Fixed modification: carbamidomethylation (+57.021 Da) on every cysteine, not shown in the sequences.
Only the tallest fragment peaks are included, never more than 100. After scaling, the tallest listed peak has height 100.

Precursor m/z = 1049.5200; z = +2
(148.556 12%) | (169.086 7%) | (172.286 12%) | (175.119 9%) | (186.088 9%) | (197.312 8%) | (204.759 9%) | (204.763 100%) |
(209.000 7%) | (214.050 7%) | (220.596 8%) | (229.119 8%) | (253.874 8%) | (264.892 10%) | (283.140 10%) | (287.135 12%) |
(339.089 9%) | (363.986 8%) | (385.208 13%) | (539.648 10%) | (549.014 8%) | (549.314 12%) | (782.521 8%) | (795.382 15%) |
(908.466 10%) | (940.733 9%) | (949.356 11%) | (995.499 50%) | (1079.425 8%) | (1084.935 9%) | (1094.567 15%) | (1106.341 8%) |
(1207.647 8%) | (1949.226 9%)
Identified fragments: y1 at 175.119, y4 at 549.314, y6 at 795.382, y7 at 908.466, y8 at 995.499, y9 at 1094.567, y10 at 1207.647, b4-H2O at 385.208
Suggested sequence: STTLTEEELVSLMDQFVR, probability 0.90
Chemical formula: C90H148N22O33S
Calculated monoisotopic mass: 2097.0300 Da
Mass error: -2.2 ppm
Intensity explained: 29%
Precursor neutral mass: 2097.025 Da
Order not fixed by the main ion series: S1-E8, M13-D14, Q15-V17

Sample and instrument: Enzyme used for proteolysis: trypsin. For these measurements the instrument was Q Exactive.